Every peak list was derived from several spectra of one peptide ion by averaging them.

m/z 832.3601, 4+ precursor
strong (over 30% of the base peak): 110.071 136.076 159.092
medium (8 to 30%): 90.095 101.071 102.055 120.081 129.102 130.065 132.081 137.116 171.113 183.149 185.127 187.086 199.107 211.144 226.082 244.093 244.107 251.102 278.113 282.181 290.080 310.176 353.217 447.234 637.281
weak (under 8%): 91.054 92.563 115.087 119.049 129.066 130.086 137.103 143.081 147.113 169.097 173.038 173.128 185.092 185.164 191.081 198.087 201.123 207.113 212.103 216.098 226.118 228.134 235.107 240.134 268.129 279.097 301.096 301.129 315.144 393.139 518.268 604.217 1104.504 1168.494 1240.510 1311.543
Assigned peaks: y1 +K at 147.113, y2 +Y at 310.176, y3 +H at 447.234, y4 +A at 518.268, y5 3+ +T at 207.113, y10 at 1168.494, b2 +AG at 129.066, b3 +W at 315.144, y1-H2O at 129.102, y1-NH3 at 130.086, y10-CH4SO at 1104.504, a2 at 101.071, internal PT-CO at 171.113, internal LS-CO at 173.128, internal NT-H2O at 198.087, internal PT at 199.107, internal LS at 201.123, internal NT at 216.098, internal NE-H2O at 226.082, internal LN at 228.134, internal SF at 235.107, internal NE at 244.093, internal GW at 244.107, internal DY-CO at 251.102, internal YN at 278.113, internal DY at 279.097, internal HY at 301.129, internal DYN at 393.139, immonium E at 102.055, immonium H at 110.071, immonium F at 120.081, immonium Y at 136.076, immonium W at 159.092
Top hit: AGWC(cam)ADYNEPTSFLNTMLSNSSM(ox)NTAHYK
Reliability: 80%
Next best: AGWC(cam)ADYNEPTSFLNTM(ox)LSNSSMNTAHYK (prob. 10%)
The site of the modification is ambiguous.
Source protein: Periplasmic oligopeptide-binding protein OppA (oppA, P23843)
Residues: 440-468
Protein's organism: Escherichia coli

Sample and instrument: Sample: Escherichia coli. Dissociation method: HCD.